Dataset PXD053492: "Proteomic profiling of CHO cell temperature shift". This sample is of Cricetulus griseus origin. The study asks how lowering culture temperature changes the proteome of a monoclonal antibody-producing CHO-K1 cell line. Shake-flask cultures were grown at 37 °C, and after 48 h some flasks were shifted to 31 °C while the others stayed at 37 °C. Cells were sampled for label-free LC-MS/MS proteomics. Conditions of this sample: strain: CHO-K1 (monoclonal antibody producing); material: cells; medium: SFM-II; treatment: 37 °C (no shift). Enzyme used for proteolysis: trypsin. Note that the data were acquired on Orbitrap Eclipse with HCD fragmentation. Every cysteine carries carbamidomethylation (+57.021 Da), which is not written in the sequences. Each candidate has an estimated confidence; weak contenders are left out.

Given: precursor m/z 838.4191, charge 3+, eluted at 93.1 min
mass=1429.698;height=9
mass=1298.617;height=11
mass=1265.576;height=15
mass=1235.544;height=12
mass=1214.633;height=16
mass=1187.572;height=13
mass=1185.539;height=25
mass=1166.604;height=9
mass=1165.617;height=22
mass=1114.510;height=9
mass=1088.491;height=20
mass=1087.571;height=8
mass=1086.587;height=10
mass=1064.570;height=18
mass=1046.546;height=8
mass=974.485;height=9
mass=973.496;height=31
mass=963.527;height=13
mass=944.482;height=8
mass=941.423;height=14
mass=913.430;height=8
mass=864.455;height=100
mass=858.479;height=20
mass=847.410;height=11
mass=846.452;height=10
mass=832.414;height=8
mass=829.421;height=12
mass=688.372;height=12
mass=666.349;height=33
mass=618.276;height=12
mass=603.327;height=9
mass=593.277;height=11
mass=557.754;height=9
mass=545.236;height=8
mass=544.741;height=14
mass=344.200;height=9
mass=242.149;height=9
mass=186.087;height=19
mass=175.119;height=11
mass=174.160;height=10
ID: NAGPNTNGSQFFITTVPTPHLDGK, probable
Elemental formula: C111H169N31O36
Theoretical neutral mass: 2512.2347 Da
Mass error: +0.3 ppm
Bonds covered: 7 of 23
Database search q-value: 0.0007
Measured neutral mass: 2512.235 Da
Identified fragments: b2+ = 186.087; y6+ = 666.349; prec-H2O+++ = 832.414; y8-H2O+ = 846.452; y8+ = 864.455; y9+ = 963.527; y10+ = 1064.570; y11+ = 1165.617; b12+ = 1235.544